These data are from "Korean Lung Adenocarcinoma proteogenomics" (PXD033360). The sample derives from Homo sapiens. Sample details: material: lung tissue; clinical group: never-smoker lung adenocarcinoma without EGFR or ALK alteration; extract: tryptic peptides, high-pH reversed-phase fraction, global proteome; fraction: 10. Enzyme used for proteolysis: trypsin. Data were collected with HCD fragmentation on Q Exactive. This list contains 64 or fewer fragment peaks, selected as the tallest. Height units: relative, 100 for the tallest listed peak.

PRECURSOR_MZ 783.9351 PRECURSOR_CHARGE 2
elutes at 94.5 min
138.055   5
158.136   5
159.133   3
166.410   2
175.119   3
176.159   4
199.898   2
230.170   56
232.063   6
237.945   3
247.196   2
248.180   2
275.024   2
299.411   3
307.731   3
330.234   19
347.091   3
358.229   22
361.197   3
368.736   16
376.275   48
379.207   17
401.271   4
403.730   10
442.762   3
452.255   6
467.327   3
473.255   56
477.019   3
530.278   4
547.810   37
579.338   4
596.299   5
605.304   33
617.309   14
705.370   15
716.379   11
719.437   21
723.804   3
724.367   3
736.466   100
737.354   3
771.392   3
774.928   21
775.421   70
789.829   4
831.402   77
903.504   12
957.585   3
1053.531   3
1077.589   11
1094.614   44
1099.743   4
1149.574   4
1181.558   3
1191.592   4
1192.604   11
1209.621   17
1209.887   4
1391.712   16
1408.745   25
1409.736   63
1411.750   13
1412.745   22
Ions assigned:
m/z 376.275: y(1) +K[TMT6plex]
m/z 736.466: y(4) +FGR
m/z 1094.614: y(8)
m/z 547.810: y(8) 2+
m/z 358.229: b(1) +[TMT6plex]-Q
m/z 473.255: b(2) +D
m/z 530.278: b(3) +G
m/z 617.309: b(4) +S
m/z 716.379: b(5) +V
m/z 831.402: b(6) +D
m/z 1191.592: b(9) +FGR
m/z 596.299: b(9) 2+
m/z 719.437: y(4)-NH3
m/z 1077.589: y(8)-NH3
m/z 1192.604: y(9)-NH3
m/z 330.234: a(1)
m/z 774.928: p-H2O 2+
m/z 775.421: p-NH3 2+
m/z 361.197: int FGR
m/z 230.170: tag ion
Putative IDs:
* [TMT6plex]-QDGSVDFGRK[TMT6plex] | 99%
Calculated mass: 1565.8567 Da | Error: -0.7 ppm | Explained intensity: 63% | From protein: Fibrinogen beta chain (FGB, P02675) | Observed mass: 1565.856 Da | Order not shown by the fragments: F7-R9